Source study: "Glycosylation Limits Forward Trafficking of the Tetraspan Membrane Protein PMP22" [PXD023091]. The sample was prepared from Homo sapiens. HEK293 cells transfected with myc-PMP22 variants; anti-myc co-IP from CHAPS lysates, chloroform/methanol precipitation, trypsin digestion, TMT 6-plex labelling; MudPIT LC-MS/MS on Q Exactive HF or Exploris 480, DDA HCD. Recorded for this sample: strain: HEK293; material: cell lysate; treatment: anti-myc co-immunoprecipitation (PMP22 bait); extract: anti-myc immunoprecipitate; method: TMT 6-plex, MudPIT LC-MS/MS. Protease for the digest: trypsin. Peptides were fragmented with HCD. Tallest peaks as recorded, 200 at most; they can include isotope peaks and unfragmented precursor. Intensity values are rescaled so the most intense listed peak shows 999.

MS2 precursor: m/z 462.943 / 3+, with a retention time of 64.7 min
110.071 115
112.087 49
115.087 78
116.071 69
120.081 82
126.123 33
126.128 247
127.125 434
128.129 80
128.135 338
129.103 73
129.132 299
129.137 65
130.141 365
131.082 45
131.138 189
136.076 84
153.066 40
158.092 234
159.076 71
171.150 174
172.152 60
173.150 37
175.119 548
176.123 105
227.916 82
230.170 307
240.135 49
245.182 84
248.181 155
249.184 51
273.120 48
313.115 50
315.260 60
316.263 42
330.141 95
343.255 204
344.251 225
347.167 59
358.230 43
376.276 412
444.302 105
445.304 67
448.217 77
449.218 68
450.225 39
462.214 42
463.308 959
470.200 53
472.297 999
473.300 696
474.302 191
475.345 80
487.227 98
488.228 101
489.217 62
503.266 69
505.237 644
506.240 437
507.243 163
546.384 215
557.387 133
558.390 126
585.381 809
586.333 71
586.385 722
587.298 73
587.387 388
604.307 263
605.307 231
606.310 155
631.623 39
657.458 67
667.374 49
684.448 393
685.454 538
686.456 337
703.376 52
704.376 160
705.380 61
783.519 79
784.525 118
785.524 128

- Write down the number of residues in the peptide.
  It has 11 residues.

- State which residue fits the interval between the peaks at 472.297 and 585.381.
  Here the gap is 113.084, a match for leucine or isoleucine (L/I) with its residue mass of 113.084.

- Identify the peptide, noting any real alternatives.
  #1 [TMT6plex]-IEIVVVGTGDR 0.99

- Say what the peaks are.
  472.297 -> b_2, 585.381 -> b_3, 505.237 -> y_5, 175.119 -> y_1, 506.240 -> y_5+i, 127.125 -> reporter ion, 684.448 -> b_4, 130.141 -> reporter ion, 128.135 -> reporter ion, 230.170 -> tag ion, 129.132 -> reporter ion, 604.307 -> y_6, 126.128 -> reporter ion, 158.092 -> y_1-NH3, 343.255 -> b_1, 131.138 -> reporter ion, 507.243 -> y_5+2i, 557.387 -> a_3, 176.123 -> y_1+i, 444.302 -> a_2, 487.227 -> y_5-H2O, 330.141 -> y_3-NH3, 128.129 -> reporter ion, 783.519 -> b_5, 448.217 -> y_4, 159.076 -> internal GT, 445.304 -> a_2+i, 129.137 -> reporter ion, 315.260 -> a_1, 347.167 -> y_3, 703.376 -> y_7, 112.087 -> imm R-NH3, 273.120 -> y_2-NH3, 131.082 -> internal GT-CO, 126.123 -> reporter ion

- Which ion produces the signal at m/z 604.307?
  At m/z 604.307 the ion is y_6, which denotes the last 6 residues (VGTGDR), charge 1+.

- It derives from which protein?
  NADH dehydrogenase [ubiquinone] 1 alpha subcomplex assembly factor 3 (NDUFAF3, Q9BU61), residues 112 to 122.

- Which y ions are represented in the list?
  y1, y3, y4, y5, y6 and y7.

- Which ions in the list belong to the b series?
  b1, b2, b3, b4 and b5.